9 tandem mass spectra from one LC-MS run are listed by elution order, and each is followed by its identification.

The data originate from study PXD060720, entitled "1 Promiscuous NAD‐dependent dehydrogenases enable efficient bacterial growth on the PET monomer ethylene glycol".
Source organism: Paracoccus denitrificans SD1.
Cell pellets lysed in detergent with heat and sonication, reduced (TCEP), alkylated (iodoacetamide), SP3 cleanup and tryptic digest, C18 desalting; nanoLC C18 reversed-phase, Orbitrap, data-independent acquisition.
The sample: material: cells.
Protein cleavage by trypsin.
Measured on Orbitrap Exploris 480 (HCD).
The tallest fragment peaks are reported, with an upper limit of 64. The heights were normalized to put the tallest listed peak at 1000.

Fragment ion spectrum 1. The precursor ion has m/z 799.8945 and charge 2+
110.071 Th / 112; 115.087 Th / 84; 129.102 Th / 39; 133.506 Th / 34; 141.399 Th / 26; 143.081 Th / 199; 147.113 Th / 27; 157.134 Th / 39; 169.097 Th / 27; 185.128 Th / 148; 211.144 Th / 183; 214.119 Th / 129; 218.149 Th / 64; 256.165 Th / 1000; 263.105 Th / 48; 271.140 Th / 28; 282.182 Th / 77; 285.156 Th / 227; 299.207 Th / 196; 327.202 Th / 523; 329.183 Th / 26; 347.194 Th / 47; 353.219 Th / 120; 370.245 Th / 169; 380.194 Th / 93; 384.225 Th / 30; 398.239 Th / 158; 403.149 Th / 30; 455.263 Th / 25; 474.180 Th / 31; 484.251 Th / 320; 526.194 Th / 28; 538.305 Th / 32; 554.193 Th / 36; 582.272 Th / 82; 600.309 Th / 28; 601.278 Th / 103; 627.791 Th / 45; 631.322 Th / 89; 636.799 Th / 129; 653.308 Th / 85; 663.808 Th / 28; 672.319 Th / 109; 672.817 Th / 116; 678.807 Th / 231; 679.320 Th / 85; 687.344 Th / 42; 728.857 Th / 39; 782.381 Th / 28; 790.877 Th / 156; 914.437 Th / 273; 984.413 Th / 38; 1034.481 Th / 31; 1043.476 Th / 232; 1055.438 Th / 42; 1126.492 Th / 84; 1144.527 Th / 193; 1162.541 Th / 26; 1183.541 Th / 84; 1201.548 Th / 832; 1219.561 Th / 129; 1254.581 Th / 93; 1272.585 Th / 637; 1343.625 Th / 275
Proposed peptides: {"AALAAGTEDPAFHEAK": "confident, 99%"}
Molecular formula: C70H107N19O24
Neutral mass: 1597.774 Da
Residues whose order the peaks leave open: D9-A11
Matched peaks:
m/z 256.165: b3
m/z 1201.548: y11
m/z 1272.585: y12
m/z 327.202: b4
m/z 484.251: y4
m/z 1343.625: y13
m/z 914.437: y8
m/z 1043.476: y9
m/z 143.081: b2
m/z 299.207: a4
m/z 1144.527: y10
m/z 370.245: a5
m/z 398.239: b5
m/z 185.128: internal-AL
m/z 636.799: y12++
m/z 672.817: y13++ M+1
m/z 110.071: H immonium
m/z 672.319: y13++
m/z 601.278: y11++
m/z 1254.581: y12-H2O
m/z 631.322: y5
m/z 653.308: internal-PAFHEA
m/z 115.087: a2
m/z 1183.541: y11-H2O
m/z 218.149: y2
m/z 347.194: y3
m/z 627.791: y12-H2O++
m/z 728.857: y14++
m/z 129.102: y1-H2O
m/z 157.134: internal-AL-CO
m/z 538.305: b7-H2O
m/z 403.149: internal-GTED
m/z 663.808: y13-NH3++
m/z 147.113: y1
m/z 169.097: internal-PA
m/z 329.183: y3-H2O
m/z 455.263: b6

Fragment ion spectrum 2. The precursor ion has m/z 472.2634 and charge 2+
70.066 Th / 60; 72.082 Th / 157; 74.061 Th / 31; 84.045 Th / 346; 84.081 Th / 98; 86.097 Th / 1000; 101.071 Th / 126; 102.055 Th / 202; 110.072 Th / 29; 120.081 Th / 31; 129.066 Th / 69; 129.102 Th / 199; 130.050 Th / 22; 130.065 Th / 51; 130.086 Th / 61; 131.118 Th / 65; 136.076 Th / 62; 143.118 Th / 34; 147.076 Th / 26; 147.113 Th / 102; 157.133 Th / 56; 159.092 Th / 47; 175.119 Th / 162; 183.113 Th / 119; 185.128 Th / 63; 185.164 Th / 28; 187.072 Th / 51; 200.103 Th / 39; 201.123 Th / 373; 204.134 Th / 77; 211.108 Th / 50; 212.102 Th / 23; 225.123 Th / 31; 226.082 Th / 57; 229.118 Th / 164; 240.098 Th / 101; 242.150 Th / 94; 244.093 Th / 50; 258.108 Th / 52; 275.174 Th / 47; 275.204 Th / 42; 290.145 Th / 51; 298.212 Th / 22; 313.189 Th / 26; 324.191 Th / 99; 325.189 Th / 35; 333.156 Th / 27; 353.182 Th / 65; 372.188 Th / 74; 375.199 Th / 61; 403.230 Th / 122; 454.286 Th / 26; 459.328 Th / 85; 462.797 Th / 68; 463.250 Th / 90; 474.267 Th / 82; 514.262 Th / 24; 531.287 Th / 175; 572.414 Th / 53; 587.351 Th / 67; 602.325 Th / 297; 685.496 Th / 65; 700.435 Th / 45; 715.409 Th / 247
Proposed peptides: {"EVLAQIDR": "confident, 99%"}
Molecular formula: C40H70N12O14
Neutral mass: 942.512 Da
Residues whose order the peaks leave open: E1-V2
Matched peaks:
m/z 86.097: L/I immonium
m/z 201.123: a2
m/z 84.045: E-H2O immonium
m/z 602.325: y5
m/z 715.409: y6
m/z 102.055: a1
m/z 531.287: y4
m/z 229.118: b2
m/z 175.119: y1
m/z 72.082: V immonium
m/z 101.071: Q immonium
m/z 403.230: y3
m/z 324.191: b3-H2O
m/z 242.150: internal-QI
m/z 185.128: internal-LA
m/z 157.133: internal-LA-CO
m/z 290.145: y2
m/z 211.108: b2-H2O
m/z 200.103: internal-AQ
m/z 313.189: internal-LAQ
m/z 514.262: y4-NH3
Probably co-isolated: QDILVAER, 2+, precursor 472.26. Ions: b2 244.093, y3 375.199, y4 474.267, y5 587.351, y6 700.435

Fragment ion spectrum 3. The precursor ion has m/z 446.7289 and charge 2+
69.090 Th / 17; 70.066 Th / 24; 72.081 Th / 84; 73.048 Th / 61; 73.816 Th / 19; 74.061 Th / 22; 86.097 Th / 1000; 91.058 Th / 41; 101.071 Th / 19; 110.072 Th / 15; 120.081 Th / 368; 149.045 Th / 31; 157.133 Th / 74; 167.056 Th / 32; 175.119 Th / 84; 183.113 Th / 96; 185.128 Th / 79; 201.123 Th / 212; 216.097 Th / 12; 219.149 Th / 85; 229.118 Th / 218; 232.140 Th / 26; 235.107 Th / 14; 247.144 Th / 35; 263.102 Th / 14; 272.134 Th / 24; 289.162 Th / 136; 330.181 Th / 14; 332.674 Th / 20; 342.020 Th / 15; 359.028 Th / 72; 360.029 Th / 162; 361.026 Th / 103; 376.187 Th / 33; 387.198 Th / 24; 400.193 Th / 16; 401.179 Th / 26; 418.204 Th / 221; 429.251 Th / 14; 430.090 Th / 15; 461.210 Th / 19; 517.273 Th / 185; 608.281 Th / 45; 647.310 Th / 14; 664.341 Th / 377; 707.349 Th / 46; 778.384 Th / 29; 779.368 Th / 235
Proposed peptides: {"LDFVENR": "confident, 99%"}
Molecular formula: C39H61N11O13
Neutral mass: 891.443 Da
Residues whose order the peaks leave open: none
Matched peaks:
m/z 86.097: L/I immonium
m/z 664.341: y5
m/z 120.081: F immonium
m/z 779.368: y6
m/z 418.204: y3
m/z 229.118: b2
m/z 201.123: a2
m/z 517.273: y4
m/z 289.162: y2
m/z 219.149: internal-FV-CO
m/z 175.119: y1
m/z 72.081: V immonium
m/z 247.144: internal-FV
m/z 376.187: b3
m/z 401.179: y3-NH3
m/z 272.134: y2-NH3
m/z 332.674: y5++
m/z 400.193: y3-H2O
m/z 235.107: internal-DF-CO
m/z 263.102: internal-DF
m/z 647.310: y5-NH3
Probably co-isolated: IAVFNDGR, 2+, precursor 446.24. Ions: b2 185.128, y2 232.140, y4 461.210, y5 608.281, y6 707.349, y7 778.384

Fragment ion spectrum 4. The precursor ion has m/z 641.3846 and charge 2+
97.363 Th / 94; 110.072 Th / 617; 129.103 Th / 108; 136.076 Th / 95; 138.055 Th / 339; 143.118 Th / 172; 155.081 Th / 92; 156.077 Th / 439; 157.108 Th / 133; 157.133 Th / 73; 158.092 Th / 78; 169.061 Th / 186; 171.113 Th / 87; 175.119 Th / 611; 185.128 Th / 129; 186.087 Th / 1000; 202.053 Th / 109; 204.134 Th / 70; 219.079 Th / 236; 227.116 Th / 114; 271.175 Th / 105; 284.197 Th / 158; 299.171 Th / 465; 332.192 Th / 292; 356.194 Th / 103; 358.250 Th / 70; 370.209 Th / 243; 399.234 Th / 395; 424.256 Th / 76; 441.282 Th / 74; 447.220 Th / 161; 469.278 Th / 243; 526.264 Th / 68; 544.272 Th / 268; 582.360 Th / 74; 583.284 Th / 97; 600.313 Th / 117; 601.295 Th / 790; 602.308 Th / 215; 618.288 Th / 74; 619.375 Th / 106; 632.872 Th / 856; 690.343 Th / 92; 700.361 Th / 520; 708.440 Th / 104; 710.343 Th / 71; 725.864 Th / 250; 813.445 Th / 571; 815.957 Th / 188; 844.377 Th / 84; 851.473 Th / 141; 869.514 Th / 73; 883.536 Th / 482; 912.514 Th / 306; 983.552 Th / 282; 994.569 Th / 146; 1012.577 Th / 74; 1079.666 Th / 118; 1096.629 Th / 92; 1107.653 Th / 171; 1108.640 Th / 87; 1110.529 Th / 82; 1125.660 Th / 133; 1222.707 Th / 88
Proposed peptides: {"RLEPIVTNAIR": "confident, 99%"}
Molecular formula: C56H100N18O16
Neutral mass: 1280.755 Da
Residues whose order the peaks leave open: P4-V6, T7-A9
Matched peaks:
m/z 632.872: parent-NH3++
m/z 175.119: y1
m/z 883.536: y8
m/z 299.171: internal-NAI
m/z 399.234: b3
m/z 1107.653: b10
m/z 994.569: b9
m/z 157.108: y1-H2O
m/z 1125.660: y10
m/z 271.175: y2-NH3
m/z 708.440: b6
m/z 1108.640: y10-NH3
m/z 158.092: y1-NH3
m/z 1012.577: y9

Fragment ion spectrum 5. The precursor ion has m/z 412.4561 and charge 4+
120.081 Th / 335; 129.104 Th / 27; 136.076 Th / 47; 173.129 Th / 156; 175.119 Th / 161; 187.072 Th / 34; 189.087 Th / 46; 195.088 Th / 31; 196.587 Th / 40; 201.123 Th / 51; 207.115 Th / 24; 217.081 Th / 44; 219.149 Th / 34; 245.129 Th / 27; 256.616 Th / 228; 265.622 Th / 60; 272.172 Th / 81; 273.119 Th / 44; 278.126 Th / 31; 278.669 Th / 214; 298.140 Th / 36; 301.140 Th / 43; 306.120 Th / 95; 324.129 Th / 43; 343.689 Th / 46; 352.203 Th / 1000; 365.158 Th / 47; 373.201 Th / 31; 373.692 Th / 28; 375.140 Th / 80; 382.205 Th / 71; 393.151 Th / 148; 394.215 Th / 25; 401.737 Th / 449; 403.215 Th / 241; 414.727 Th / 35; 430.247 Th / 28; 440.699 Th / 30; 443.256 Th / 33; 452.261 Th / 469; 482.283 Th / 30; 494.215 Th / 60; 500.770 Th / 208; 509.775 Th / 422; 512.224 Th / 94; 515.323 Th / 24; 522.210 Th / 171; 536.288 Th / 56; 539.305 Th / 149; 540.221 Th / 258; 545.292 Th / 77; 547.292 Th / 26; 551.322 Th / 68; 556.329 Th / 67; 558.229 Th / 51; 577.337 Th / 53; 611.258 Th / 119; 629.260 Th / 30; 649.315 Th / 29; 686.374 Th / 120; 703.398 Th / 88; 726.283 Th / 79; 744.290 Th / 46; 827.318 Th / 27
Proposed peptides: {"EGHSFADTVFGARPR": "confident, 99%"}
Molecular formula: C72H107N23O22
Neutral mass: 1645.795 Da
Residues whose order the peaks leave open: E1-G2, S4-F5, G11-R13
Matched peaks:
m/z 352.203: y6++
m/z 452.261: y8++
m/z 401.737: y7++
m/z 509.775: y9++
m/z 120.081: F immonium
m/z 540.221: b5-H2O
m/z 278.669: y5++
m/z 500.770: y9-H2O++
m/z 175.119: y1
m/z 173.129: internal-TV-CO
m/z 539.305: y5-NH3
m/z 393.151: b4-H2O
m/z 686.374: y6-NH3
m/z 611.258: b6-H2O
m/z 306.120: b3-H2O
m/z 703.398: y6
m/z 272.172: y2
m/z 726.283: b7-H2O
m/z 545.292: y10++
m/z 556.329: y5
m/z 536.288: y10-H2O++
m/z 558.229: b5
m/z 201.123: internal-TV
m/z 189.087: internal-DT-CO
m/z 744.290: b7
m/z 343.689: y6-NH3++
m/z 217.081: internal-DT
m/z 324.129: b3
m/z 187.072: b2
m/z 443.256: y8-H2O++
m/z 195.088: internal-GH
m/z 482.283: y4-NH3

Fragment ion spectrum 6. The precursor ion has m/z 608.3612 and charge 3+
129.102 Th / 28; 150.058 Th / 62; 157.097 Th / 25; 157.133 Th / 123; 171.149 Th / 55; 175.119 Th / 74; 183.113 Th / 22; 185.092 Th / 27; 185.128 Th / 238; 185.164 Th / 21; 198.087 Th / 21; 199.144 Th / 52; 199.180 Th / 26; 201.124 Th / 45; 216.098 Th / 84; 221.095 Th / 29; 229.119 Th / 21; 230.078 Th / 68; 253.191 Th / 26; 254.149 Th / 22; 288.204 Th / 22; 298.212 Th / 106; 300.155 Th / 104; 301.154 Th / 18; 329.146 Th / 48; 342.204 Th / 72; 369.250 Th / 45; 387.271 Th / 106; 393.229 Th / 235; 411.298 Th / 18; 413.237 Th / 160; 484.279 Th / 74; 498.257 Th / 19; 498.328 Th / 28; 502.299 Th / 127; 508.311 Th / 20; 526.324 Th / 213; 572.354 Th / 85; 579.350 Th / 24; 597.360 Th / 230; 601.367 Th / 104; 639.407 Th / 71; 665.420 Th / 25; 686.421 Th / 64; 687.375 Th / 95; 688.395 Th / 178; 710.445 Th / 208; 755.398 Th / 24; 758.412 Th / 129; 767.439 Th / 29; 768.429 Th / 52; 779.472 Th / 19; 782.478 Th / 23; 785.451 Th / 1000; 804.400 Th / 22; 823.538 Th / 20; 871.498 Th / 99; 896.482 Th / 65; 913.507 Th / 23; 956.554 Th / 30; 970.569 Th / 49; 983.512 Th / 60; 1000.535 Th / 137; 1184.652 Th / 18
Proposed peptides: {"IALLDLAISQPSVDVLR": "confident, 99%"}
Molecular formula: C82H143N21O25
Neutral mass: 1822.062 Da
Residues whose order the peaks leave open: I1-A2
Matched peaks:
m/z 785.451: y7
m/z 185.128: b2
m/z 393.229: y7++
m/z 526.324: b5
m/z 710.445: b7
m/z 688.395: y6
m/z 413.237: internal-ALLD
m/z 1000.535: y9
m/z 502.299: y4
m/z 157.133: a2
m/z 298.212: b3
m/z 387.271: y3
m/z 300.155: internal-DLA
m/z 601.367: y5
m/z 216.098: internal-SQ
m/z 175.119: y1
m/z 342.204: internal-LLD
m/z 639.407: b6
m/z 896.482: y8-NH3
m/z 983.512: y9-NH3
m/z 768.429: y7-NH3
m/z 201.124: internal-IS
m/z 767.439: y7-H2O
m/z 498.328: a5
m/z 185.092: internal-PS
m/z 157.097: internal-PS-CO
m/z 913.507: y8
m/z 183.113: internal-IS-H2O
m/z 288.204: y2
m/z 229.119: internal-LD
m/z 198.087: internal-SQ-H2O
m/z 508.311: b5-H2O
m/z 498.257: internal-PSVDV
m/z 1184.652: y11
m/z 411.298: b4

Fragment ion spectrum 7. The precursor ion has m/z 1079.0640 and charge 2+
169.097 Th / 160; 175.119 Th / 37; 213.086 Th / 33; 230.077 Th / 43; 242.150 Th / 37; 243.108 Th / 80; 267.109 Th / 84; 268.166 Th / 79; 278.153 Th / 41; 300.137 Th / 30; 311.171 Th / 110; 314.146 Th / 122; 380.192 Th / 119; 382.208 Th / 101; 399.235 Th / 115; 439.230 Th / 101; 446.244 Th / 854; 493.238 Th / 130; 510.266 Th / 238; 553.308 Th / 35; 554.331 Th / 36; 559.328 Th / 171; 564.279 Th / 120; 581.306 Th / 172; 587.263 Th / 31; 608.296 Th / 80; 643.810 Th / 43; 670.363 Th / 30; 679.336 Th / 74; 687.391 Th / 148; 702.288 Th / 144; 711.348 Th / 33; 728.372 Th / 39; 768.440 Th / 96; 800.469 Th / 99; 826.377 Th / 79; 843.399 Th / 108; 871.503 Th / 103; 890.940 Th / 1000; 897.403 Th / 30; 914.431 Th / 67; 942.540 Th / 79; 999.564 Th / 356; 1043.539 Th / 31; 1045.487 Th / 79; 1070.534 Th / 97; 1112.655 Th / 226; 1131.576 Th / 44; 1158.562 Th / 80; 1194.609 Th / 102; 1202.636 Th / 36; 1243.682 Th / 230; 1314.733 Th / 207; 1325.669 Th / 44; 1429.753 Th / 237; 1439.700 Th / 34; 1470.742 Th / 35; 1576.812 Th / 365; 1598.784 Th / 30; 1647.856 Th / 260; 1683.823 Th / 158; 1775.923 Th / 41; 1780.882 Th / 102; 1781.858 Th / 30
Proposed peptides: {"APVNQAFDAMLGAALQLPAMK": "confident, 99%"}
Molecular formula: C96H157N25O27S2
Neutral mass: 2156.113 Da
Residues whose order the peaks leave open: P18-A19, M20-K21
Matched peaks:
m/z 446.244: y4
m/z 1576.812: y15
m/z 999.564: y10
m/z 1647.856: y16
m/z 510.266: b5
m/z 1429.753: y14
m/z 1243.682: y12
m/z 1112.655: y11
m/z 1314.733: y13
m/z 581.306: b6
m/z 559.328: y5
m/z 169.097: b2
m/z 687.391: y6
m/z 493.238: b5-NH3
m/z 314.146: internal-NQA
m/z 564.279: b6-NH3
m/z 311.171: internal-PVN
m/z 843.399: b8
m/z 871.503: y8
m/z 382.208: b4
m/z 439.230: internal-PVNQ
m/z 800.469: y7
m/z 1070.534: parent-NH3++
m/z 1158.562: b11
m/z 243.108: internal-NQ
m/z 942.540: y9
m/z 268.166: b3
m/z 826.377: b8-NH3
m/z 1045.487: b10
m/z 914.431: b9
m/z 278.153: y2
m/z 1775.923: y17
m/z 728.372: b7
m/z 242.150: internal-LQ
m/z 553.308: a6
m/z 1470.742: b15
m/z 711.348: b7-NH3
m/z 1043.539: y20++
m/z 897.403: b9-NH3
m/z 670.363: y6-NH3
m/z 300.137: internal-PAM
m/z 1598.784: b16
Probably co-isolated: DGGFPPFNMDPVDFVALYR, 2+, precursor 1079.01. Ions: y1 175.119, b3 230.077, y6 768.440, y10 1194.609, y12 1439.700, y14 1683.823, y15 1780.882

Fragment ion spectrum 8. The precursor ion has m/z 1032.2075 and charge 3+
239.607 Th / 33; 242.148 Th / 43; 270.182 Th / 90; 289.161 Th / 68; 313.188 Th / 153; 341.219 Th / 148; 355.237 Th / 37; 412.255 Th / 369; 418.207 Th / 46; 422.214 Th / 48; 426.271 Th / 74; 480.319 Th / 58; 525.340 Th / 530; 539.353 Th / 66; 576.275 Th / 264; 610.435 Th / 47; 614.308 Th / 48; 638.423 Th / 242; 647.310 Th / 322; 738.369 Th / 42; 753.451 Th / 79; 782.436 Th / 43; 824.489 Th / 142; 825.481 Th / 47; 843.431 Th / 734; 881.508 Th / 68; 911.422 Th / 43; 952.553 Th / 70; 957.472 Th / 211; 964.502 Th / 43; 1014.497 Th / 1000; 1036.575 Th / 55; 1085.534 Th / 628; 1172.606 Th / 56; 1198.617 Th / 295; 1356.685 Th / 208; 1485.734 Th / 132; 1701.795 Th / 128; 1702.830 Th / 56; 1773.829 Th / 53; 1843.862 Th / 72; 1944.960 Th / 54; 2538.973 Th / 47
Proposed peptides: {"AVVAALLDAGATVVAADTESALAGNPVAGTENR": "confident, 99%"}
Molecular formula: C131H220N38O48
Neutral mass: 3093.601 Da
Residues whose order the peaks leave open: A1-V3, T12-V14, D17-T18, S20-A21, P26-V27, G29-T30, N32-R33
Matched peaks:
m/z 1014.497: y10
m/z 843.431: y8
m/z 1085.534: y11
m/z 525.340: b6
m/z 412.255: b5
m/z 647.310: y6
m/z 1198.617: y12
m/z 576.275: y5
m/z 638.423: b7
m/z 957.472: y9
m/z 1356.685: y14
m/z 313.188: internal-ALAG
m/z 341.219: b4
m/z 824.489: b9
m/z 1485.734: y15
m/z 1701.795: y17
m/z 270.182: b3
m/z 753.451: b8
m/z 1843.862: y19
m/z 952.553: b11
m/z 289.161: y2
m/z 881.508: b10
m/z 422.214: y8++
m/z 418.207: y3
m/z 242.148: internal-VAA
m/z 355.237: internal-VAAL

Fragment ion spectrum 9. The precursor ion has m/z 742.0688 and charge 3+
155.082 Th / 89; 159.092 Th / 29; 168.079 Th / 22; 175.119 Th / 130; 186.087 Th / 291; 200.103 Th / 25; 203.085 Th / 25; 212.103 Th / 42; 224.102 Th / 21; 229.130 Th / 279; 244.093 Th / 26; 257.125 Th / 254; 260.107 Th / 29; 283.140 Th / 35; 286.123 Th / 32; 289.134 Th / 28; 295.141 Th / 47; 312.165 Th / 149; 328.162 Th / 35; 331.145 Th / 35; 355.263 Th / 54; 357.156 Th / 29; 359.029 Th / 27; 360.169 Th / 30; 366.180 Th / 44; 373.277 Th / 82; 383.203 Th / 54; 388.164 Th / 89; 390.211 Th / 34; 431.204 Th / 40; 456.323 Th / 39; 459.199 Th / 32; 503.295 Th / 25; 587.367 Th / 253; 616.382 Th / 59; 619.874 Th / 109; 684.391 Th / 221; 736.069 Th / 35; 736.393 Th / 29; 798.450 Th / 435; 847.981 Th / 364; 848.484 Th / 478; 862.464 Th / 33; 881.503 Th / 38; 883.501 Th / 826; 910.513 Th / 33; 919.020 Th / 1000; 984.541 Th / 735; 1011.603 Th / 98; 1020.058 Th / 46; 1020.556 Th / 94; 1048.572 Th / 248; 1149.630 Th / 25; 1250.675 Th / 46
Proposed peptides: {"GAGAMAAVLDEARPLVDLLWR": "confident, 99%"}
Molecular formula: C99H162N28O28S
Neutral mass: 2223.185 Da
Residues whose order the peaks leave open: G1-A2, L9-D10, A12-R13, P14-D17, L18-W20
Matched peaks:
m/z 919.020: y16++
m/z 883.501: y15++
m/z 984.541: y17++
m/z 848.484: y14++ M+1
m/z 798.450: y13++
m/z 847.981: y14++
m/z 186.087: b3
m/z 229.130: y3-NH3++
m/z 257.125: b4
m/z 587.367: y4
m/z 1048.572: y19++
m/z 684.391: y11++
m/z 175.119: y1
m/z 619.874: y10++
m/z 1011.603: y8
m/z 1020.556: y18++ M+1
m/z 388.164: b5
m/z 1020.058: y18++
m/z 431.204: a6
m/z 331.145: internal-AGAM
m/z 736.069: parent-H2O+++
m/z 910.513: y16-NH3++
m/z 459.199: b6
m/z 360.169: a5
m/z 736.393: parent-NH3+++
m/z 260.107: internal-GAM
m/z 159.092: W immonium
m/z 203.085: internal-AM
m/z 200.103: internal-AGA
m/z 168.079: b3-H2O